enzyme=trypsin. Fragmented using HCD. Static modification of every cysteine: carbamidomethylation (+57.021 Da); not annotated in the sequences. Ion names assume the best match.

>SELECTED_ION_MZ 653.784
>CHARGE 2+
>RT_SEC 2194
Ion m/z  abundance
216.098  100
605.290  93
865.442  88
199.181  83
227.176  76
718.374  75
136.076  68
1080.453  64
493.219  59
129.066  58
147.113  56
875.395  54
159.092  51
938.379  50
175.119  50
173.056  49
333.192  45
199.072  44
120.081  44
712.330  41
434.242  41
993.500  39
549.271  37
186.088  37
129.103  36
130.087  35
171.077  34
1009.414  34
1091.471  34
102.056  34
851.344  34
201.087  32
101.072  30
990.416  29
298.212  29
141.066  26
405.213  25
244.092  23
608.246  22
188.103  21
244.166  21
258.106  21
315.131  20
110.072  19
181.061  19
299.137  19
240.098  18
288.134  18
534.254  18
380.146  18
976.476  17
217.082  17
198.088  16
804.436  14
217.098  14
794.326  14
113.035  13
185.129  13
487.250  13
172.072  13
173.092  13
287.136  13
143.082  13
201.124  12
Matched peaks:
y1-18	129.103
y1-17	130.087
immonium Y	136.076
y1	147.113
immonium W	159.092
a2	188.103
b2-18	198.088
b2-17	199.072
b2	216.098
b3-18	299.137
y2	333.192
internal-TDY	380.146
y3	434.242
y4	549.271
y5	712.330
y6	875.395
y7	990.416
y8	1091.471
Rank 1: TNTDYYDTWK
Estimated confidence: confident, 99%
Next best: none close
Mods: none; Elemental formula: C59H79N13O21; Calculated mass: 1305.5513 Da; Intensity explained: 33%; Bond coverage: 8 of 9; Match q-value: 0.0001; Measured neutral mass: 1305.553 Da; Stretches of unproven order: T1-N2
Probably mixed in: GGAEQFIAETER (2+, m/z 654.32): y1 175.119, b3 186.088, b4 315.131, y3 405.213, y4 534.254, y5 605.290, y6 718.374, y7 865.442, y8 993.500